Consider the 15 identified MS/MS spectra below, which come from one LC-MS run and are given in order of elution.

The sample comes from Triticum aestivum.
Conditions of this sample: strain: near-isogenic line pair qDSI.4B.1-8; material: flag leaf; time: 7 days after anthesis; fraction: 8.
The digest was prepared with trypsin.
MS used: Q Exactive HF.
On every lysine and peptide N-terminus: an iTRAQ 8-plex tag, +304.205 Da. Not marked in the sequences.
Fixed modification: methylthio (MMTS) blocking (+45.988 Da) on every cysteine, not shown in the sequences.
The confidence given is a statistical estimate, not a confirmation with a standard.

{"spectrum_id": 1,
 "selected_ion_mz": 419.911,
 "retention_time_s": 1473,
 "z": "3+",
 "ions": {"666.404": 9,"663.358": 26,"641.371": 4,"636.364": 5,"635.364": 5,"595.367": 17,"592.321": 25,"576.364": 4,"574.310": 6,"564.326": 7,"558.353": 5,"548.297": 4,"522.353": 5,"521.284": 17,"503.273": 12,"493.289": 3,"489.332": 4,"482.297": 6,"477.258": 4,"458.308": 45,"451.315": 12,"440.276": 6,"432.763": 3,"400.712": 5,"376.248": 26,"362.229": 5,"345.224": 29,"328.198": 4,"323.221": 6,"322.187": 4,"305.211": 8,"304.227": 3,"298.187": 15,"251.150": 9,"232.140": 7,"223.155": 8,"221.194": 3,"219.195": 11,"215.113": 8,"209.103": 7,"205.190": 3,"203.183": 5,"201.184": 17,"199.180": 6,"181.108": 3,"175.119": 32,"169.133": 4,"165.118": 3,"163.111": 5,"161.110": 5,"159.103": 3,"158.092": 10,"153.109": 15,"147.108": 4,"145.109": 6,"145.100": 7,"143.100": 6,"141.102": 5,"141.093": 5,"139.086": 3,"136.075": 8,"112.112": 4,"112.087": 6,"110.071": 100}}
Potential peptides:
1) DTAAHLIGR | 0.99
Fragment assignments: y1 175.119 | y2 232.140 | y3 345.224 | y4 458.308 | y5 595.367 | y5++ 298.187 | y6 666.404 | b2 521.284 | b3 592.321 | b4 663.358 | b5++ 400.712 | y1-NH3 158.092 | y2-NH3 215.113 | y3-NH3 328.198 | b2-H2O 503.273 | b3-H2O 574.310 | a2 493.289 | a3 564.326 | a4 635.364 | int. AH-CO 181.108 | int. AH 209.103 | int. HL-CO 223.155 | int. HL 251.150 | int. AHL 322.187 | immonium H 110.071 | immonium R-NH3 112.087 | cleaved tag 305.211

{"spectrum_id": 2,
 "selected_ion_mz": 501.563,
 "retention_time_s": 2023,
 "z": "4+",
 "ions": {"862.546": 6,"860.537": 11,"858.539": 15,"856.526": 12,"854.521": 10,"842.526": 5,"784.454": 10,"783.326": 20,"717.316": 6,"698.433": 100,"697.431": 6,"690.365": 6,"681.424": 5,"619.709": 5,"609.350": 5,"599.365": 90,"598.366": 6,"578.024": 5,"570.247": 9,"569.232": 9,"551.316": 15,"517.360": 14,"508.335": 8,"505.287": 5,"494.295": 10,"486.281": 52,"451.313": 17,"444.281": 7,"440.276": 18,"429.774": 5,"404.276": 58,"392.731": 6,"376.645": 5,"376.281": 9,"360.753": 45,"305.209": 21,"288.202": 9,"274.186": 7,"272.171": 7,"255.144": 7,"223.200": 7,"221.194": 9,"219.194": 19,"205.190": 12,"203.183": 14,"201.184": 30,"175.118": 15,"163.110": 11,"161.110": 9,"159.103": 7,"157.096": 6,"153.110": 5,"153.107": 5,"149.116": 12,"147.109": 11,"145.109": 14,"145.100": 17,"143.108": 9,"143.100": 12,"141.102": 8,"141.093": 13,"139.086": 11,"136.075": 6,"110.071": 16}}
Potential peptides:
1) RVNALENVVKPR | 0.90
Fragment assignments: y1 175.118 | y2 272.171 | b5 858.539 | b5++ 429.774 | b6++ 494.295 | b7++ 551.316 | b10+++ 578.024 | y2-NH3 255.144 | cleaved tag 305.209

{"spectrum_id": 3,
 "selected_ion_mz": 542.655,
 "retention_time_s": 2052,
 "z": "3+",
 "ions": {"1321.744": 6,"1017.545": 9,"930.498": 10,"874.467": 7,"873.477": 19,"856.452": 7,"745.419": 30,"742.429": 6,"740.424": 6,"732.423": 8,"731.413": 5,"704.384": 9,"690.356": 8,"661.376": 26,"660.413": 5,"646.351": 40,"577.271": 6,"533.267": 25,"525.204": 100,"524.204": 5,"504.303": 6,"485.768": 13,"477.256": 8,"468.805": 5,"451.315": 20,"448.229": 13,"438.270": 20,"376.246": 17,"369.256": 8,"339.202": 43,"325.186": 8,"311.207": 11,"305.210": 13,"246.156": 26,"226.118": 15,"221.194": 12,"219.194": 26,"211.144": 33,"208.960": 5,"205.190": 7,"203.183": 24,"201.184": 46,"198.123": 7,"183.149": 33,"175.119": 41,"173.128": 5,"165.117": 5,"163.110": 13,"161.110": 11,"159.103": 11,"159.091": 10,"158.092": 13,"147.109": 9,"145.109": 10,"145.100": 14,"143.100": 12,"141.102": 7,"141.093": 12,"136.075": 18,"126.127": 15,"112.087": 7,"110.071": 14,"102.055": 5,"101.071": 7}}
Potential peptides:
1) AQKLESWR | 0.90
Fragment assignments: y1 175.119 | y3 448.229 | y4 577.271 | y5 690.356 | b1 376.246 | b2 504.303 | b3++ 468.805 | y1-NH3 158.092 | immonium Q 101.071 | immonium E 102.055 | immonium R-NH3 112.087 | immonium W 159.091 | cleaved tag 305.210

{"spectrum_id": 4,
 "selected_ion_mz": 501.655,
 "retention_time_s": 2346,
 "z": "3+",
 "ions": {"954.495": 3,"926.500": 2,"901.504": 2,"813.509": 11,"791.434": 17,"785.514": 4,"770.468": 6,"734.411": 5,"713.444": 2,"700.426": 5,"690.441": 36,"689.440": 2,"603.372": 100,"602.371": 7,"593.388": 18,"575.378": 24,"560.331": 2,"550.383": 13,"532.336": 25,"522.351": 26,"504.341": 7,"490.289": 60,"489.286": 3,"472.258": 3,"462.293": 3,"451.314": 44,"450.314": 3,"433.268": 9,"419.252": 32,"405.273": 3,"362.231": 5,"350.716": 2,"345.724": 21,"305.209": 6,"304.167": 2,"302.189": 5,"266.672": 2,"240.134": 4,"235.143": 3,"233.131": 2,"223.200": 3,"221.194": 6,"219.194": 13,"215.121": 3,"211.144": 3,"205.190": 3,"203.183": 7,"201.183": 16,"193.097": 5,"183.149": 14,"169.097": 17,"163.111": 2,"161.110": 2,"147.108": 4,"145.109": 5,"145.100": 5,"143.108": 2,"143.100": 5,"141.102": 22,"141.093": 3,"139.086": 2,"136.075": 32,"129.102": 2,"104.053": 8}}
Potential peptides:
1) GAGIPIPAAK | 0.99
Fragment assignments: y1 451.314 | y2 522.351 | y3 593.388 | y4 690.441 | y4++ 345.724 | b1 362.231 | b2 433.268 | b3 490.289 | b4 603.372 | b5 700.426 | b6 813.509 | y2-H2O 504.341 | y3-H2O 575.378 | a2 405.273 | a3 462.293 | a6 785.514 | int. PA-CO 141.102 | int. PA 169.097 | int. IP-CO 183.149 | int. IP 211.144 | int. PAA 240.134 | cleaved tag 305.209
Further peaks fit a co-eluting peptide: NIAMGYVK [z=3] - b2 532.336 | y2 550.383 | y3 713.444 | b4 734.411 | y4 770.468 | b5 791.434 | y5 901.504 | b6 954.495

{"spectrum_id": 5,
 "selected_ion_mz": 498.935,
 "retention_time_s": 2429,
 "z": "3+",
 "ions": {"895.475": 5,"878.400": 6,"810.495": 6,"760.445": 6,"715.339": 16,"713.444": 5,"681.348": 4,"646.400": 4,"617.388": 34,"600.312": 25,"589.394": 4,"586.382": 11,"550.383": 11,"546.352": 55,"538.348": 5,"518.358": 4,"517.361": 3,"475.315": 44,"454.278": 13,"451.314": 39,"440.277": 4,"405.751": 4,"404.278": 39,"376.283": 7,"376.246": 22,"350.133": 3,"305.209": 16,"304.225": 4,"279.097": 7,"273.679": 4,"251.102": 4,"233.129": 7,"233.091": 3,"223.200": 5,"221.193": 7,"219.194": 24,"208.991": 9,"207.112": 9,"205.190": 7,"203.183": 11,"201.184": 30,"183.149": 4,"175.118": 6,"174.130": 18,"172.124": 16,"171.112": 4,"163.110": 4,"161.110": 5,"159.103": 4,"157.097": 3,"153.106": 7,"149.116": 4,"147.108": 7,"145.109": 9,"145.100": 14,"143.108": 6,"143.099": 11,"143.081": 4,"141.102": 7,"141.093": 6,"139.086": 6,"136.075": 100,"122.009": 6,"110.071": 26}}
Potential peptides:
1) VAAAYDCK | 0.99
Fragment assignments: y1 451.314 | y2 600.312 | y3 715.339 | y4 878.400 | b1 404.278 | b2 475.315 | b3 546.352 | b4 617.388 | b6 895.475 | a1 376.283 | a3 518.358 | a4 589.394 | int. AA 143.081 | int. YD-CO 251.102 | int. YD 279.097 | int. AYD 350.133 | immonium Y 136.075 | cleaved tag 305.209

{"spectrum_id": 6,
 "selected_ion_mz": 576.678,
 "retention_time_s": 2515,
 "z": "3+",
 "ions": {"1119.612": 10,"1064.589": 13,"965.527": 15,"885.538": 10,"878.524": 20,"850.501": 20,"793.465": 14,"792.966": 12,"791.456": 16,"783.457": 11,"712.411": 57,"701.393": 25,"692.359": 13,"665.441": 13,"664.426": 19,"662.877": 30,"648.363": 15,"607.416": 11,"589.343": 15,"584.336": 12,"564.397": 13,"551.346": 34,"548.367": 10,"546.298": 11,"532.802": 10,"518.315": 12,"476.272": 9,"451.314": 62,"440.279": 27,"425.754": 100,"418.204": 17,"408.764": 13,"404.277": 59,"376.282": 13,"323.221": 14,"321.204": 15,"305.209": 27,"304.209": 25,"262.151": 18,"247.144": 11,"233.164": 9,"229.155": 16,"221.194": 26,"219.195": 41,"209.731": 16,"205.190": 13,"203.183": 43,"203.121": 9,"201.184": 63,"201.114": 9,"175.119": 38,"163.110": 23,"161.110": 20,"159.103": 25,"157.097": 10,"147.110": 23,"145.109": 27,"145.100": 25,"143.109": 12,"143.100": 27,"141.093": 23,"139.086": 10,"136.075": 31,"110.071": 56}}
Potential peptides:
1) VFLVDGADRK | 0.99
Fragment assignments: y1 451.314 | y2 607.416 | y2++ 304.209 | y5 850.501 | y5++ 425.754 | y6 965.527 | y7 1064.589 | y7++ 532.802 | y8++ 589.343 | y9++ 662.877 | b1 404.277 | b2 551.346 | b3 664.426 | b5 878.524 | a1 376.282 | cleaved tag 305.209

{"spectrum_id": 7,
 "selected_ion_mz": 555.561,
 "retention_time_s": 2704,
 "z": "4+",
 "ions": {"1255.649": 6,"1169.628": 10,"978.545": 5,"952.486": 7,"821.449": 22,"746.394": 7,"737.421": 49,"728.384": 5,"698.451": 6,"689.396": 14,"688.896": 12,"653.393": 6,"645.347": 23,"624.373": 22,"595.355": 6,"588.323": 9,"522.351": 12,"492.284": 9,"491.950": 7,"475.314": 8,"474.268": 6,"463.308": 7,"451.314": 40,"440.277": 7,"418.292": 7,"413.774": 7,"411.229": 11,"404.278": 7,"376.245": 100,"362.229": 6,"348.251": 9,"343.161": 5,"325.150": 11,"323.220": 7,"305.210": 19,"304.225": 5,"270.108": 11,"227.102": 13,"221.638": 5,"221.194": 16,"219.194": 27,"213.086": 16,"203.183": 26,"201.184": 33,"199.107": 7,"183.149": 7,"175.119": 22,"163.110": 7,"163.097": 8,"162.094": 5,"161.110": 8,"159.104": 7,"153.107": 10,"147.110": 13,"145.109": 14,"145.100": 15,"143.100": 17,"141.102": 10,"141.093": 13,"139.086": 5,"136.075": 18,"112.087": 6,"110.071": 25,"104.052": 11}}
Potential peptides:
1) APDGTPEIRPLDMAK | 0.99
Fragment assignments: y1 451.314 | y2 522.351 | y3 653.393 | y6 978.545 | y8++ 624.373 | y9++ 688.896 | y10++ 737.421 | y10+++ 491.950 | b1 376.245 | b3 588.323 | b4 645.347 | b5 746.394 | b5-H2O 728.384 | a1 348.251 | int. PDG 270.108 | immonium M 104.052 | immonium R-NH3 112.087 | cleaved tag 305.210 | y10+++ 13C 492.284 | y9++ 13C 689.396

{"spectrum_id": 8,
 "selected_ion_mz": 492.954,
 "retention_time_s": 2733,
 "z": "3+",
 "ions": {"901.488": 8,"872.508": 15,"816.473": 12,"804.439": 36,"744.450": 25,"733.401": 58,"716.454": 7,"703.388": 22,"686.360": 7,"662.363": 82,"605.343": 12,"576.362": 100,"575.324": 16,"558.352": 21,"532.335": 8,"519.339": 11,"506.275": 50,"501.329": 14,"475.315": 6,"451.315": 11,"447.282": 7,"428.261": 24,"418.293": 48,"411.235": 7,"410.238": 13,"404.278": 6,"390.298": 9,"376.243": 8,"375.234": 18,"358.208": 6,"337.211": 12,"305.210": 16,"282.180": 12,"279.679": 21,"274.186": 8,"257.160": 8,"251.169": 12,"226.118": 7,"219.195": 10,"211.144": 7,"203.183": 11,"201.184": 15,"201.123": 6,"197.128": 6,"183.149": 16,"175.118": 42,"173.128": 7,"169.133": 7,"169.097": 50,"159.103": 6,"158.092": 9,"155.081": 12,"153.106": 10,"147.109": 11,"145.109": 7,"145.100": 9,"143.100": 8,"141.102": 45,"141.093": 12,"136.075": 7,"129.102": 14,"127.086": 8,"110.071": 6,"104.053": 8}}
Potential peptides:
1) LTGPAAGVMTVR | 0.99
Fragment assignments: y1 175.118 | y2 274.186 | y3 375.234 | y4 506.275 | y5 605.343 | y6 662.363 | y7 733.401 | y8 804.439 | y9 901.488 | b1 418.293 | b2 519.339 | b3 576.362 | b5 744.450 | b7 872.508 | y1-NH3 158.092 | y2-NH3 257.160 | y3-NH3 358.208 | b2-H2O 501.329 | b3-H2O 558.352 | a1 390.298 | a5 716.454 | int. GP-CO 127.086 | int. PA-CO 141.102 | int. GP 155.081 | int. PA 169.097 | int. TV-CO 173.128 | int. TV 201.123 | int. GPA 226.118 | immonium M 104.053 | cleaved tag 305.210

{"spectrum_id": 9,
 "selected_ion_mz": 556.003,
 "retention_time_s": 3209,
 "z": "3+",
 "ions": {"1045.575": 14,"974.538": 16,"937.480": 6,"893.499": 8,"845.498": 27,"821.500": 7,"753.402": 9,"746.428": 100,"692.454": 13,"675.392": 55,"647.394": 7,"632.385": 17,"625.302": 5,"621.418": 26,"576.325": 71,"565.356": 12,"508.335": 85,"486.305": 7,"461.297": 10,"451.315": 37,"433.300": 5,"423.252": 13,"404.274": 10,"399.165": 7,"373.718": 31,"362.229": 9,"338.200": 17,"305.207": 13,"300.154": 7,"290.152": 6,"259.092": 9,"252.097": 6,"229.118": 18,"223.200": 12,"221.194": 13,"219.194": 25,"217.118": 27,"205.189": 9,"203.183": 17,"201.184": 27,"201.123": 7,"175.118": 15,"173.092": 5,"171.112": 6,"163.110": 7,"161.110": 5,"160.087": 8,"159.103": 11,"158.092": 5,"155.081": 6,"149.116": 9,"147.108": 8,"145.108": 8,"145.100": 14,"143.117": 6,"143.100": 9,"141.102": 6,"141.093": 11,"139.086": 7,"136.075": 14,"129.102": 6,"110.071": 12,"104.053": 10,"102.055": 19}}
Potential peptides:
1) GVDVAVEALGK | 0.99
Fragment assignments: y1 451.315 | y2 508.335 | y3 621.418 | y4 692.454 | y5 821.500 | b1 362.229 | b2 461.297 | b3 576.325 | b4 675.392 | b5 746.428 | b6 845.498 | b7 974.538 | b8 1045.575 | a2 433.300 | a4 647.394 | int. VA-CO 143.117 | int. VA 171.112 | int. VE-CO 201.123 | int. VE 229.118 | int. AVE 300.154 | immonium E 102.055

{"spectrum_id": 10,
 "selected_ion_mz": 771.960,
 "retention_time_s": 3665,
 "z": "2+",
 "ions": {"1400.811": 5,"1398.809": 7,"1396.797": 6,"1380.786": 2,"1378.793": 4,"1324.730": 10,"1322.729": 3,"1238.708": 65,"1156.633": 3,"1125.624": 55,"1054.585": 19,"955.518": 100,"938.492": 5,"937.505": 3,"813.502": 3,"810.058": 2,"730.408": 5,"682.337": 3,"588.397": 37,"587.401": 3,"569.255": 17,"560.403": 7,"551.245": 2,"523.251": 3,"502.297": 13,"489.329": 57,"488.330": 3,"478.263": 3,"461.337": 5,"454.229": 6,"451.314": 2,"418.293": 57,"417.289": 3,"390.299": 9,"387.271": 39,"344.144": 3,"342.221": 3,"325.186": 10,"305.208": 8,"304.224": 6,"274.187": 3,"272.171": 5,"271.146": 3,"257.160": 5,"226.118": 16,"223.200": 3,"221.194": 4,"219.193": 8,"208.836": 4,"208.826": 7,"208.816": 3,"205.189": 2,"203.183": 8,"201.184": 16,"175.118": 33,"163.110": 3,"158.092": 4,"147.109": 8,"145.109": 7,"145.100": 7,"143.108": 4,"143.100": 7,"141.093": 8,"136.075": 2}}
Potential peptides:
1) LAVPQVEDIVR | 0.99
Fragment assignments: y1 175.118 | y2 274.187 | y3 387.271 | y4 502.297 | y6 730.408 | y8 955.518 | y8++ 478.263 | y9 1054.585 | y10 1125.624 | b1 418.293 | b2 489.329 | b3 588.397 | y1-NH3 158.092 | y2-NH3 257.160 | y8-H2O 937.505 | y8-NH3 938.492 | a1 390.299 | a2 461.337 | a3 560.403 | int. PQ 226.118 | int. VPQ 325.186 | int. VED 344.144 | int. PQVE 454.229 | int. PQVED 569.255 | int. PQVEDI 682.337

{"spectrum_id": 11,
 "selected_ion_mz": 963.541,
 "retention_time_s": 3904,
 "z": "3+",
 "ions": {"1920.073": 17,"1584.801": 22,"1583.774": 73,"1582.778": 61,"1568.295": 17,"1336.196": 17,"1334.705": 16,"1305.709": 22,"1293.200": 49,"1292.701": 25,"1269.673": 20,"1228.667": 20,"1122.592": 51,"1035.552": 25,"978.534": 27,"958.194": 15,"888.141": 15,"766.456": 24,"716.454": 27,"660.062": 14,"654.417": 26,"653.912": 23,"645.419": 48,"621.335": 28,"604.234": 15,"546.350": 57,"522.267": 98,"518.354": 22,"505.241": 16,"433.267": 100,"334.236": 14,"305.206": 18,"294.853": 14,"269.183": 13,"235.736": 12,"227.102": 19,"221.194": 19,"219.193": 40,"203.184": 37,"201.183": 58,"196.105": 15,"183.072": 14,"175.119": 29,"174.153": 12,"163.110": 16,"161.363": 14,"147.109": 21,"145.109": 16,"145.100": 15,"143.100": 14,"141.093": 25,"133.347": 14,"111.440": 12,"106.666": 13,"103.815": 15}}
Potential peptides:
1) QLVATGKPESFSGPFLVPSYR | 0.99
Fragment assignments: y1 175.119 | y4 522.267 | y5 621.335 | y8 978.534 | y9 1035.552 | y10 1122.592 | y11 1269.673 | y14 1582.778 | y20++ 1228.667 | b1 433.267 | b2 546.350 | b3 645.419 | b4 716.454 | b7++ 653.912 | y4-NH3 505.241 | a2 518.354 | int. PE 227.102 | b7++ 13C 654.417 | y14 13C 1583.774

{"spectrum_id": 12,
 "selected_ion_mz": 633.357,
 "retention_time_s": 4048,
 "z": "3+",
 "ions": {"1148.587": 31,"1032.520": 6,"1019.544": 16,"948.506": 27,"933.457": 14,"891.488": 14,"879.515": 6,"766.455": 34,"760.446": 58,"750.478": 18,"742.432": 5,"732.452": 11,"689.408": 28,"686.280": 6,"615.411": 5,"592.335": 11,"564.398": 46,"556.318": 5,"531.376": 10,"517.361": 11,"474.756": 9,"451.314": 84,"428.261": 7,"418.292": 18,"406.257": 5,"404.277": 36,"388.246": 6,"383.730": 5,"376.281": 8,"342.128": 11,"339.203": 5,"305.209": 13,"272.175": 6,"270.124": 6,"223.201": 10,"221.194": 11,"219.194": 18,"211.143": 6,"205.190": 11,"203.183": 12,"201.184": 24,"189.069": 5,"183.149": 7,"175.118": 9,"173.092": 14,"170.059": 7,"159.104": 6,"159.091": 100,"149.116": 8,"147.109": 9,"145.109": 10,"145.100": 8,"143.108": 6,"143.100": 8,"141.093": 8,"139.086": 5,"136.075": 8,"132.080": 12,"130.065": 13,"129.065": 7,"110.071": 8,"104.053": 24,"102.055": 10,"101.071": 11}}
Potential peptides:
1) VIDGAMGAEWLK | 0.99
Fragment assignments: y1 451.314 | y2 564.398 | y3 750.478 | y4 879.515 | b1 404.277 | b2 517.361 | b4 689.408 | b5 760.446 | b6 891.488 | b7 948.506 | b8 1019.544 | b9 1148.587 | b5-H2O 742.432 | a1 376.281 | a5 732.452 | int. GA-CO 101.071 | int. GA 129.065 | int. MG 189.069 | immonium E 102.055 | immonium M 104.053 | immonium W 159.091 | cleaved tag 305.209

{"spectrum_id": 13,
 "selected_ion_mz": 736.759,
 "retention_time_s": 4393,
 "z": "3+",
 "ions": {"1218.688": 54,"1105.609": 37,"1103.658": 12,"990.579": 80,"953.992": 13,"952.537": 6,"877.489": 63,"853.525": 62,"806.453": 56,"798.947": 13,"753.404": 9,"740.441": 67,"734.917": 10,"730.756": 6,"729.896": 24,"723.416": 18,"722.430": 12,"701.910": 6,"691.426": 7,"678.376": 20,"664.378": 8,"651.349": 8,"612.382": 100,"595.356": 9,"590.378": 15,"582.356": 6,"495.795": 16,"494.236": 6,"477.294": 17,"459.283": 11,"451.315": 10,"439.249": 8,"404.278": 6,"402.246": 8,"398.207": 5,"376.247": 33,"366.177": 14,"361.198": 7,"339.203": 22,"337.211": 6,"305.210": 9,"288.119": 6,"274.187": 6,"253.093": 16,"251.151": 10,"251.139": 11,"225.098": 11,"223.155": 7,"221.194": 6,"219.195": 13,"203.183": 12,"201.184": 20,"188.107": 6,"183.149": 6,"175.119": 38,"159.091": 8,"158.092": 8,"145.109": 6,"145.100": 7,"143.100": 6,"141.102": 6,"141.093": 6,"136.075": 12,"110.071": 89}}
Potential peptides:
1) ATLTDALIDHLQPIQVR | 0.99
Fragment assignments: y1 175.119 | y2 274.187 | y3 402.246 | y5 612.382 | y6 740.441 | y7 853.525 | y8++ 495.795 | y9 1105.609 | y12++ 701.910 | b1 376.247 | b2 477.294 | b3 590.378 | b4 691.426 | b5 806.453 | b6 877.489 | b7 990.579 | b8 1103.658 | b9 1218.688 | b10++ 678.376 | b11++ 734.917 | b12++ 798.947 | y1-NH3 158.092 | y5-NH3 595.356 | y6-NH3 723.416 | b2-H2O 459.283 | precursor-H2O+++ 730.756 | int. HL-CO 223.155 | int. DH-CO 225.098 | int. HL 251.151 | int. DH 253.093 | int. TDA 288.119 | int. LQP 339.203 | int. IDH 366.177 | int. DHLQ 494.236 | immonium H 110.071 | cleaved tag 305.210

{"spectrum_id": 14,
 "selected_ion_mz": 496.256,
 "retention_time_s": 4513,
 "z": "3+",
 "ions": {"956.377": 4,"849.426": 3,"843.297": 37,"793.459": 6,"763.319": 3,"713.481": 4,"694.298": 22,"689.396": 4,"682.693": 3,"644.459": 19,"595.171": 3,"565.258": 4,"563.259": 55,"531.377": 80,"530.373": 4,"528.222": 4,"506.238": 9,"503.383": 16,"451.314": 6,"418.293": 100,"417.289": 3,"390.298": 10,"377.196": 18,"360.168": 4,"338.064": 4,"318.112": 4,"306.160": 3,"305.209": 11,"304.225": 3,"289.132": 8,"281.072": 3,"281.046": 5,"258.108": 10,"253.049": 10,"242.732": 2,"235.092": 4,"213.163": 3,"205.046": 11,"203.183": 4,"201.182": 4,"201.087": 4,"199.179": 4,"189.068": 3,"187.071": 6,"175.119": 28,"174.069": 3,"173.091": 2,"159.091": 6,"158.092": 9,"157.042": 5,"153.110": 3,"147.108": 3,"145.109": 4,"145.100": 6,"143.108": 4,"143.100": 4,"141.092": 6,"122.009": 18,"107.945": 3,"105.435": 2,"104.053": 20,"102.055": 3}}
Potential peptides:
1) LLICMGEAMR | 0.99
Fragment assignments: y1 175.119 | y2 306.160 | y3 377.196 | y4 506.238 | y5 563.259 | y6 694.298 | y7 843.297 | y8 956.377 | b1 418.293 | b2 531.377 | b3 644.459 | b4 793.459 | y1-NH3 158.092 | y2-NH3 289.132 | y3-NH3 360.168 | a1 390.298 | a2 503.383 | int. EA-CO 173.091 | int. GE 187.071 | int. MG 189.068 | int. EA 201.087 | int. CM-CO 253.049 | int. GEA 258.108 | int. CM 281.046 | int. MGE 318.112 | int. CMG 338.064 | immonium E 102.055 | immonium M 104.053 | cleaved tag 305.209

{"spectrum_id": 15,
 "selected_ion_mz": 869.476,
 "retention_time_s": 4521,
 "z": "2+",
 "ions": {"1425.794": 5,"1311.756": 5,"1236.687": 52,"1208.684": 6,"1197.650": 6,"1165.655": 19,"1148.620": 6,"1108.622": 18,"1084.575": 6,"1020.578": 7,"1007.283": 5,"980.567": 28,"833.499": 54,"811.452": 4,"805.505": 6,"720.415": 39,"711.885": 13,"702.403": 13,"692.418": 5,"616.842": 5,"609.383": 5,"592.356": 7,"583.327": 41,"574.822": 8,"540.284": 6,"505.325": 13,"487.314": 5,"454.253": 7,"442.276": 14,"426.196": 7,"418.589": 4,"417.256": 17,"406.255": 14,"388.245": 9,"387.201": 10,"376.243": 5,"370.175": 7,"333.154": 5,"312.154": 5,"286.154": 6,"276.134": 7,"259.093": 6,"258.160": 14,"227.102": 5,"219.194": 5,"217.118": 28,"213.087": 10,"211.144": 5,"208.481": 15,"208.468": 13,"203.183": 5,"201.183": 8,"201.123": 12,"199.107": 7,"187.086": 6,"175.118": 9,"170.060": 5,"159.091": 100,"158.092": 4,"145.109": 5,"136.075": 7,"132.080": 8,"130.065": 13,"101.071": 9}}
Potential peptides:
1) TVSQLFQGAWVTP | 0.99
Fragment assignments: y2 217.118 | b1 406.255 | b2 505.325 | b3 592.356 | b4 720.415 | b5 833.499 | b6 980.567 | b7 1108.622 | b8 1165.655 | b9 1236.687 | y2-H2O 199.107 | b2-H2O 487.314 | b4-H2O 702.403 | b8-NH3 1148.620 | a4 692.418 | a5 805.505 | a9 1208.684 | int. VT 201.123 | int. WV-CO 258.160 | int. FQ 276.134 | int. WV 286.154 | int. FQG 333.154 | int. WVT 387.201 | immonium Q 101.071 | immonium W 159.091